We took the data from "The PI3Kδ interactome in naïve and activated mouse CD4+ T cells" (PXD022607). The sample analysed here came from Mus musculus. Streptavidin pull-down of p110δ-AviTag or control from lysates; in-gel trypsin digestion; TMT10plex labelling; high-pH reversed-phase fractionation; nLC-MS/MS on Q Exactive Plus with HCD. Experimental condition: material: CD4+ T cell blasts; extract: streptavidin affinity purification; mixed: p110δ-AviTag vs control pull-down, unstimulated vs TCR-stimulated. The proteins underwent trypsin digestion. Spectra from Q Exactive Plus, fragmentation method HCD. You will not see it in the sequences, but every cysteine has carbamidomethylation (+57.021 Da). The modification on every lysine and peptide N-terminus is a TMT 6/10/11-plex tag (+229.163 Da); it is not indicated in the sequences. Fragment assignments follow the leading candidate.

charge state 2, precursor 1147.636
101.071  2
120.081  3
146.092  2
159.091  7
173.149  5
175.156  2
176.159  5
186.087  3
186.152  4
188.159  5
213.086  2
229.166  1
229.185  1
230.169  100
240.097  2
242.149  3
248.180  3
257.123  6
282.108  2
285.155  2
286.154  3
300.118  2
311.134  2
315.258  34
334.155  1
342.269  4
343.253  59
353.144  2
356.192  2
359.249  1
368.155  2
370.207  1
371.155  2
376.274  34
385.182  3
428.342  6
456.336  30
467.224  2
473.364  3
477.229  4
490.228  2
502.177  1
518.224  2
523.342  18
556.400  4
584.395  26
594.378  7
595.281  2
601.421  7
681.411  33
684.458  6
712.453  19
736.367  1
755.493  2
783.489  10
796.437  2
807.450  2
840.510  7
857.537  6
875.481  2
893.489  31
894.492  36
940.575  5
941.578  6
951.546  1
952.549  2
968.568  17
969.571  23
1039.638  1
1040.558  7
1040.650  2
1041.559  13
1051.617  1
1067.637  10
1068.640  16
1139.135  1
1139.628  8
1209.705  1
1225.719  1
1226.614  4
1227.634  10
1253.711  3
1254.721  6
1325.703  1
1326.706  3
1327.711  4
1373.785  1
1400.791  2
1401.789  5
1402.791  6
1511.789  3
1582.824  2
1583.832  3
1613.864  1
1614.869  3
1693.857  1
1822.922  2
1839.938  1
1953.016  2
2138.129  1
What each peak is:
intact tag	230.169
b_1	343.253
y_6 13C	894.492
a_1	315.258
y_1	376.274
y_4	681.411
y_6	893.489
b_2	456.336
b_3	584.395
b_7 13C	969.571
b_4	712.453
y_2	523.342
b_7	968.568
b_8 13C	1068.640
y_7 13C	1041.559
b_8	1067.637
b_5	783.489
y_7	1040.558
y_3	594.378
b_6	840.510
Imm-W	159.091
a_2	428.342
a_4	684.458
b_9 13C	1254.721
a_7 13C	941.578
internal QQ	257.123
b_10 13C2	1402.791
b_10 13C	1401.789
a_7	940.575
a_3	556.400
y_9 13C2	1327.711
Imm-F	120.081
y_9 13C	1326.706
internal QQAG	385.182
internal GQ	186.087
b_9	1253.711
internal VW	286.154
internal IQ	242.149
a_5	755.493
internal PDS	300.118
internal PDSA	371.155
b_10	1400.791
y_6-H2O	875.481
y_5	796.437
a_8 13C	1040.650
internal PD	213.086
internal AGQV	356.192
internal PDS-H2O	282.108
Imm-Q	101.071
internal PDSAF	518.224
b_7-NH3 13C	952.549
internal GQV	285.155
internal IQQ	370.207
y_9	1325.703
b_7-NH3	951.546
a_9	1225.719
internal WF	334.155
y_1-NH3	359.249
a_8	1039.638
Shortlist:
1) IIQQAGQVWFPDSAFK via the M+1 peak 0.85
PTMs: only the fixed ones
Chemical formula: C103[13C]8H167N23[15N]2O27
Explained intensity: 85%
Bonds covered: 15 of 15
From protein: Acetyl-CoA carboxylase 1 (Acaca, Q5SWU9)
Taxon: Mus musculus
Neutral mass: 2293.257 Da (M+1 peak)
Residues whose order the peaks leave open: none